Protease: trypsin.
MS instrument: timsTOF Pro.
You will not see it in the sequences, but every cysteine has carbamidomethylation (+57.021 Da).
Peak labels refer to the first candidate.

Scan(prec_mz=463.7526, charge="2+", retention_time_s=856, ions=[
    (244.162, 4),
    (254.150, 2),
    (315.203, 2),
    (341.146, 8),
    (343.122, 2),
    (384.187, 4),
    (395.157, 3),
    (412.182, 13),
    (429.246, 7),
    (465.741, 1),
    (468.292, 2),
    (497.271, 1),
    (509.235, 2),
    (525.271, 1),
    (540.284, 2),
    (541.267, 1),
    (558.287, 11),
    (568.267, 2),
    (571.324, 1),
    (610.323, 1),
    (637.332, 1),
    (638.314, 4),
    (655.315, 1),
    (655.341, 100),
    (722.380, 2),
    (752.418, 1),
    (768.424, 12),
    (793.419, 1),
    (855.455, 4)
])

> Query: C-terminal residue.
Lysine (K)

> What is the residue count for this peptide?
9 residues long.

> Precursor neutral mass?
By the relation M = (m/z − 1.00728) × 2, M is 925.491 Da.

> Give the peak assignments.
{"244.162": "y(2) +PK", "315.203": "y(3) +A", "429.246": "y(4) +N", "558.287": "y(5) +E", "655.341": "y(6) +P", "768.424": "y(7) +L", "855.455": "y(8) +S", "540.284": "y(5)-H2O", "541.267": "y(5)-NH3", "637.332": "y(6)-H2O", "638.314": "y(6)-NH3", "254.150": "b(3)-H2O", "341.146": "PEN internal", "412.182": "PENA internal", "509.235": "PENAP internal"}

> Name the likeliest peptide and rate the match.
{"ASLPENAPK": "very high, 99%"}

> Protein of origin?
Large ribosomal subunit protein uL3 (rplC, Q57CQ8), residues 210 to 218.

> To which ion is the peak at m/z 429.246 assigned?
The peak at m/z 429.246 is y(4): the last 4 residues (NAPK), charge 1+.

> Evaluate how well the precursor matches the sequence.
Since the calculated m/z is 463.7507, the error works out to +4.0 ppm.

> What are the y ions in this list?
y2, y3, y4, y5, y6, y7 and y8.